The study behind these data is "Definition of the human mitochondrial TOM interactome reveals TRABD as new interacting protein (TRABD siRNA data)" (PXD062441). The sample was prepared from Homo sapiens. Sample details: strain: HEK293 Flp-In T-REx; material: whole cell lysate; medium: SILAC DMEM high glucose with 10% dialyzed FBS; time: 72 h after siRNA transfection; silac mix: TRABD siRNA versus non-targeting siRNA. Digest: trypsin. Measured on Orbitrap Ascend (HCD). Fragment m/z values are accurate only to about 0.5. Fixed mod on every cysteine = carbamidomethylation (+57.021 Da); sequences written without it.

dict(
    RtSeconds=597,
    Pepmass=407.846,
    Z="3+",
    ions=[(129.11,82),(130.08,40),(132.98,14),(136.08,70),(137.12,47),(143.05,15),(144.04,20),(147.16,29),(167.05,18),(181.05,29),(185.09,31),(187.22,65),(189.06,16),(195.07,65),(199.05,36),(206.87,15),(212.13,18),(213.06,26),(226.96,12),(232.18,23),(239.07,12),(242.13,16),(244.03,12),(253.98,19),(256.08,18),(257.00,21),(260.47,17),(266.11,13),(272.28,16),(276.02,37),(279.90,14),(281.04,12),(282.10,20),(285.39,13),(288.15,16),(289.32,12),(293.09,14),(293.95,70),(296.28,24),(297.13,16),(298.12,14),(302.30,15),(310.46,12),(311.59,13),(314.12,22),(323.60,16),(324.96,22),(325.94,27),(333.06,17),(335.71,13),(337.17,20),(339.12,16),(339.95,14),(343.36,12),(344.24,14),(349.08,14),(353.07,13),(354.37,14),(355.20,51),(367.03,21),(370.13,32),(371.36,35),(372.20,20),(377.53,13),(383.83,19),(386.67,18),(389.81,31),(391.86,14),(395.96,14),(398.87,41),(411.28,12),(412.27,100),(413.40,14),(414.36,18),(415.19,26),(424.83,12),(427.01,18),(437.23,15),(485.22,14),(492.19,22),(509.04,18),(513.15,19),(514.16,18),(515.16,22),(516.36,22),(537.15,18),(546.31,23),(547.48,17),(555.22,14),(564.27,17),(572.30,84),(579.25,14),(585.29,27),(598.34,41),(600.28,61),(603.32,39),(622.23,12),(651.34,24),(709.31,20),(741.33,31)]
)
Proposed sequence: HTGGCHCGAVR[+10.0083], 0.99
Mods: a heavy SILAC label on R11 | Share of listed intensity explained: 15% | Bonds covered: 7 of 10 | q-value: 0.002 | Residues the ladder does not order: H1-T2, A9-V10
Fragment ions: 185.09 -> y(1); 355.20 -> y(3); 412.27 -> y(4); 572.30 -> y(5); 709.31 -> y(6); 492.19 -> y(9)^2+; 239.07 -> b(2); 353.07 -> b(4); 513.15 -> b(5); 413.40 -> y(4) isotope